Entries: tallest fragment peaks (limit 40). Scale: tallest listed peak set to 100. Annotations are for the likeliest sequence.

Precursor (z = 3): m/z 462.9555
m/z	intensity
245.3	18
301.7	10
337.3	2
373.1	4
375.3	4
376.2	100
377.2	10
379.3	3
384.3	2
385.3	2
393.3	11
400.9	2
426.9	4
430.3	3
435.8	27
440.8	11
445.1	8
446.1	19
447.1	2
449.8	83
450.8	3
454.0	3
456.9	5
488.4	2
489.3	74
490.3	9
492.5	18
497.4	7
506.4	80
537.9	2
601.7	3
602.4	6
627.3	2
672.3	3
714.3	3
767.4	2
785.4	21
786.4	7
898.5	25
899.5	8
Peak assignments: y1 at 376.2, y2 at 489.3, y2^2+ at 245.3, y3 at 602.4, y3^2+ at 301.7, y4^2+ at 337.3, b3 at 385.3, b5 at 627.3, b6 at 714.3, b7 at 785.4, b7^2+ at 393.3, b8 at 898.5, b8^2+ at 449.8, b9^2+ at 506.4, b7-H2O at 767.4, b8-H2O^2+ at 440.8, y1 M+1 at 377.2, y2 M+1 at 490.3, b7 M+1 at 786.4, b8 M+1 at 899.5
Candidates, best first:
  IDREISAILK[TMT6plex] 99%
Cleavages seen: 6 of 9
Source protein: Carboxymethylenebutenolidase homolog (CMBL, Q96DG6)
Location: 106-115
Organism: Homo sapiens
Residues whose order the peaks leave open: I1-R3, E4-I5

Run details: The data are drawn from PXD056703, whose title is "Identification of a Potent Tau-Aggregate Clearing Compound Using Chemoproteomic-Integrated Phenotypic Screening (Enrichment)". Sample from Homo sapiens. Digest: trypsin. Instrument: Orbitrap Fusion Lumos (fragmentation by CID). Fragment tolerance: 0.5 m/z.